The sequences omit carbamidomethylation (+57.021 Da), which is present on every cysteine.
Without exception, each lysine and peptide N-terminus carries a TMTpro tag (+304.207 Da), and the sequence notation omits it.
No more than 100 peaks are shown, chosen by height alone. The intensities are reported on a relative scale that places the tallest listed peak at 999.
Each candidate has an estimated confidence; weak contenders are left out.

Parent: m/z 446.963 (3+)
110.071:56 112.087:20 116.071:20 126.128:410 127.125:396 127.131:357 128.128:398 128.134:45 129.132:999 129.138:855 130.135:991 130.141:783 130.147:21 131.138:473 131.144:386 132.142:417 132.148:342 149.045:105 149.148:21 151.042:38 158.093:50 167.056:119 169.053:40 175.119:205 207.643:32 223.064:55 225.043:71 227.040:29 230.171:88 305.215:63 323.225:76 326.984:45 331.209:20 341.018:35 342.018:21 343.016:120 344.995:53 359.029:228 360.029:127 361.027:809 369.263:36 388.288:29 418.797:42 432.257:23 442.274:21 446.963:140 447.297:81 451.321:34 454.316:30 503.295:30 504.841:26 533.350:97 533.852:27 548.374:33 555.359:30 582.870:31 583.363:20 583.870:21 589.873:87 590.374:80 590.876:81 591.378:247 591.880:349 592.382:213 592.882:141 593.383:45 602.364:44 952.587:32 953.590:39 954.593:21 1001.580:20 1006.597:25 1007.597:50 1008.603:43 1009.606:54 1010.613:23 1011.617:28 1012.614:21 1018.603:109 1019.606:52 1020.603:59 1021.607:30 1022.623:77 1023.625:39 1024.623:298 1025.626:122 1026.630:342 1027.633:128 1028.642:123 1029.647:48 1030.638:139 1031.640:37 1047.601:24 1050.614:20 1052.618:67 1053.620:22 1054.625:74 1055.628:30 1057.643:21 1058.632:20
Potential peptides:
1. KVATGVR | fairly confident
Molecular formula: C47[13C]14H109N13[15N]4O15 | Calculated monoisotopic mass: 1337.8640 Da | Protein's organism: Mus musculus | Observed mass: 1337.867 Da | Residues the ladder does not order: none
Annotation:
m/z 175.119: y1 +R
m/z 331.209: y3 +GV
m/z 432.257: y4 +T
m/z 503.295: y5 +A
m/z 602.364: y6 +V
m/z 369.263: b1++ +K
m/z 418.797: b2++ +V
m/z 454.316: b3++ +A
m/z 504.841: b4++ +T
m/z 533.350: b5++ +G
m/z 158.093: y1-NH3
m/z 446.963: parent+++
m/z 112.087: Imm-R-NH3
m/z 305.215: cleaved tag
m/z 126.128: reporter
m/z 127.125: reporter
m/z 127.131: reporter
m/z 128.128: reporter
m/z 128.134: reporter
m/z 129.132: reporter
m/z 129.138: reporter
m/z 130.135: reporter
m/z 130.141: reporter
m/z 130.147: reporter
m/z 131.138: reporter
m/z 131.144: reporter
m/z 132.142: reporter
m/z 132.148: reporter
m/z 447.297: parent+++ 13C
m/z 533.852: b5++ 13C

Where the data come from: Sampled organism(s): Mus musculus. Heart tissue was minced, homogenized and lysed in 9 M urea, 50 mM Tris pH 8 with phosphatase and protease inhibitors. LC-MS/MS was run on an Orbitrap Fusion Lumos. The sample: material: heart. Protease: trypsin. MS2 spectra: HCD, acquired on Orbitrap Fusion Lumos.